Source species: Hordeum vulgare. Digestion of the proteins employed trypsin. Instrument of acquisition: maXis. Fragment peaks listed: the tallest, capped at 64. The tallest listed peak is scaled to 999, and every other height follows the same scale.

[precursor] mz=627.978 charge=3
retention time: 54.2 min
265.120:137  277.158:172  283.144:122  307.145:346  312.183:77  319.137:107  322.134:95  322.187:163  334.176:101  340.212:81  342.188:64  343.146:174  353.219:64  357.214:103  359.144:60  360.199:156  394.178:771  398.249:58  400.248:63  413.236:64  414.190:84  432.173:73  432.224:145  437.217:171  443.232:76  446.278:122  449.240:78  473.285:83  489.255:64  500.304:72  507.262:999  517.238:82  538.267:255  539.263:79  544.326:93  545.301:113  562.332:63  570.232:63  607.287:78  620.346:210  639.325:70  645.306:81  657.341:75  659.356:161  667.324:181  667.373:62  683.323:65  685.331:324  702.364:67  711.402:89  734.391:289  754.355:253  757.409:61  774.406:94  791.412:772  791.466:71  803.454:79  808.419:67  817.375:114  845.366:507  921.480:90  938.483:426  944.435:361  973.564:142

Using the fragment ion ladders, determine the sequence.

The precursor is at m/z 627.978, its charge is 3+, and its neutral mass is 1880.912 Da.

The y-ion series, read from the C-terminus, with a start of 19.018 (water plus a proton):
y2 307.145: +288.127 = a gap (could be C(+57.02) + K, in either order)
y3 394.178: +87.033 = S
y4 507.262: +113.084 = L/I
y5 620.346: +113.084 = L/I
y6 734.391: +114.045 = N
y7 791.412: +57.021 = G
y8 938.483: +147.071 = F
How far from the last y ion to MH+? 943.44 = an unresolved gap

The b ladder begins at 1.007 (a proton) and is read from the N-terminus:
b? 322.187: +321.180 = an unresolved gap
b? 437.217: +115.030 = D
b? 538.267: +101.050 = T
b? 685.331: +147.064 = F
b? 845.366: +160.035 = C(+57.02)
b? 944.435: +99.069 = V

Putting the steps together: [321.180 Da]DTFC(cam)VFGNLLS[288.127 Da]. This is not a full sequence. L stands for leucine or isoleucine, which have the same mass.

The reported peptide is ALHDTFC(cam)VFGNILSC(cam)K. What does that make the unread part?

321.180 Da is ALH, whose residues add up to 321.180.
288.127 Da is C(cam)K, whose residues add up to 288.126.
Peptide mass: 1880.891 Da (calculated).

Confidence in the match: confident
Fragment annotation: 307.15 (y2) | 394.18 (y3) | 507.26 (y4) | 620.35 (y5) | 734.39 (y6) | 791.41 (y7) | 938.48 (y8) | 322.19 (b3) | 437.22 (b4) | 538.27 (b5) | 685.33 (b6) | 845.37 (b7) | 944.44 (b8) | 489.26 (y4-H2O) | 667.32 (b6-H2O) | 657.34 (a6) | 817.38 (a7) | 432.22 (int FGNI)